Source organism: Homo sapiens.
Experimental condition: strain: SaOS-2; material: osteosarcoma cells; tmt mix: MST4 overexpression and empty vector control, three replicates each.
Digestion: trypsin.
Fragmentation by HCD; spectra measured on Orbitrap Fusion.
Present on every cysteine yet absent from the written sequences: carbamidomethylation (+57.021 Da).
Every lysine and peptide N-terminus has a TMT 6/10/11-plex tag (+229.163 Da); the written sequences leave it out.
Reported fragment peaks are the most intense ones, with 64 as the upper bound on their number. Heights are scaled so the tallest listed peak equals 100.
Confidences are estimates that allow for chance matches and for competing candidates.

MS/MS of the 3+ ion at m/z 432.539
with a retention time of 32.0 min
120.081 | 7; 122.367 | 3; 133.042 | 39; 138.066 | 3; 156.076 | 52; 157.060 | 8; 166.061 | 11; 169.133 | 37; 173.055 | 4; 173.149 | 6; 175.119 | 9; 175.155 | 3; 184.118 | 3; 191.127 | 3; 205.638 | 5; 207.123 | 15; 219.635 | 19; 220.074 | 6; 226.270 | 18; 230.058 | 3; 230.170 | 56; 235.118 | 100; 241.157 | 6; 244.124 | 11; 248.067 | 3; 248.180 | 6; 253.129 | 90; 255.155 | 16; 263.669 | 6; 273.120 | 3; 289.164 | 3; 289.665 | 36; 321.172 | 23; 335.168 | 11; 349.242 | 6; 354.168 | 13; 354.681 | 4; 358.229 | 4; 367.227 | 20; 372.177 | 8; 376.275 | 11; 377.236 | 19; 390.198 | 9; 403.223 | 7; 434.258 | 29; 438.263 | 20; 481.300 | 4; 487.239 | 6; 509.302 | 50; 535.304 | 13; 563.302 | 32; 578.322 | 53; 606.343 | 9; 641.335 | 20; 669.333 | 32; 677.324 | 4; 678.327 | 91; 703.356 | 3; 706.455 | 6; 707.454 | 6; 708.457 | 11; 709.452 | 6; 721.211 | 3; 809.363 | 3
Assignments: 156.076 [y1], 253.129 [y2], 487.239 [y4], 244.124 [y4²⁺], 377.236 [b1], 434.258 [b2], 563.302 [b3], 678.327 [b4], 809.363 [b5], 138.066 [y1-H2O], 235.118 [y2-H2O], 372.177 [y3-H2O], 349.242 [a1], 535.304 [a3], 120.081 [immonium F], 230.170 [whole tag]
Candidate: FGEDMPHPH
Reliability: 99%
Modified residues: only the fixed ones
Formula: C55[13C]4H83N14[15N]O16S
Monoisotopic mass: 1294.5967 Da
Source protein: Protein deacetylase HDAC6 (HDAC6, Q9UBN7)
Location: 1207-1215
Taxon: Homo sapiens
Residues the ladder does not order: P6-H7